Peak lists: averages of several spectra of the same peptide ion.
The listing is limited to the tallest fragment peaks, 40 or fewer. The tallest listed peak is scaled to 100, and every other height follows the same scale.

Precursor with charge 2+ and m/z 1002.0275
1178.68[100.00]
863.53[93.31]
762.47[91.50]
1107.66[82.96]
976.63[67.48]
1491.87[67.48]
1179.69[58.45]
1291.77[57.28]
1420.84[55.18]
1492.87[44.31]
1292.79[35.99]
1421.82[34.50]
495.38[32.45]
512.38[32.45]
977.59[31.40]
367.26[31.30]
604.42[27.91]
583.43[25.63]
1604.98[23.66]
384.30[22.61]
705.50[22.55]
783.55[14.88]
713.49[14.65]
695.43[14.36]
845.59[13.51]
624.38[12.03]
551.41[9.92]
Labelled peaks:
604.42,y5
705.50,y6
762.47,y7
863.53,y8
976.63,y9
1107.66,y10
1178.68,y11
1291.77,y12
1420.84,y13
1491.87,y14
1604.98,y15
512.38,b5
583.43,b6
845.59,y8-18
495.38,b5-17
695.43,b7-17
977.59,y9 isotope
1179.69,y11 isotope
1292.79,y12 isotope
1421.82,y13 isotope
1492.87,y14 isotope
Top candidate: AQQALAELAMLTGTNETLK (99%)
Chemical formula: C85H147N23O30S
Calculated mass: 2002.0405 Da
Backbone bonds with an ion: 11 of 18

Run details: Species of origin: Zea mays. The data were collected using HCD fragmentation. The fragment scans are low resolution (about ±0.5 m/z).